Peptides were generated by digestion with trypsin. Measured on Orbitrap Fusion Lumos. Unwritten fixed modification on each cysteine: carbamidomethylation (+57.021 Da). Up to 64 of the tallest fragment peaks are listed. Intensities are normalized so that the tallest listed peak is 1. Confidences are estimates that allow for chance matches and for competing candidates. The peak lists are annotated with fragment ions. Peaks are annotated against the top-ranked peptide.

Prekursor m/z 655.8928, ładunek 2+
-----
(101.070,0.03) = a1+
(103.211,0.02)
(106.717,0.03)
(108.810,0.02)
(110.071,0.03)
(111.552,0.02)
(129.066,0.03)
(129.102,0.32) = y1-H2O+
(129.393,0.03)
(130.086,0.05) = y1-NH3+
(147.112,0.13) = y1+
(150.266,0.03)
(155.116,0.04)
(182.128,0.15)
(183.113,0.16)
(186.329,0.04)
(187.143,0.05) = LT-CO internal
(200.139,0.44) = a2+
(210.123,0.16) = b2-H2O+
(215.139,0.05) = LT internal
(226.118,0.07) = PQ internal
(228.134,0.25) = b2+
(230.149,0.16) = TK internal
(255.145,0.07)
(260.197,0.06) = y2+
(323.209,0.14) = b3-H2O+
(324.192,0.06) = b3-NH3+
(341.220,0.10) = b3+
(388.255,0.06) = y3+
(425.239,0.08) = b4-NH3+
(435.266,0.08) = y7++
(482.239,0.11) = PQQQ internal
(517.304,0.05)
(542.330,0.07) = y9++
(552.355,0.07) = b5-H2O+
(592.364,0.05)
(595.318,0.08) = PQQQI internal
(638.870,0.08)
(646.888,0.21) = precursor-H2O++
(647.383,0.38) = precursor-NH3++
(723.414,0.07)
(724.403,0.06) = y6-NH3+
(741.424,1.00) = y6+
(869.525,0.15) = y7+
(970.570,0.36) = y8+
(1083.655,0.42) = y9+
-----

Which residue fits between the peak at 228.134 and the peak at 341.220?
The spacing comes out at 113.086. That corresponds to leucine or isoleucine (L/I), residue mass 113.084.

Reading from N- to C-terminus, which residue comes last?
Lysine (K).

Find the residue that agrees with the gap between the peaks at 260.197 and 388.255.
gap=128.058; residue=glutamine (Q); residue mass=128.059

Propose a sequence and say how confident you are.
QVLTKPQQQIK, 99%

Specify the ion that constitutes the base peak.
mz=741.424; ion=y6+; description=the last 6 residues (PQQQIK), charge 1+

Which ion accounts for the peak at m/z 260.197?
m/z 260.197 is identified as y2+, representing the last 2 residues (IK), charge 1+.

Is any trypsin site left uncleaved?
Missed cleavages: none.

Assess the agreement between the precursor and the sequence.
The m/z calculates to 655.8932, so the error is -0.6 ppm.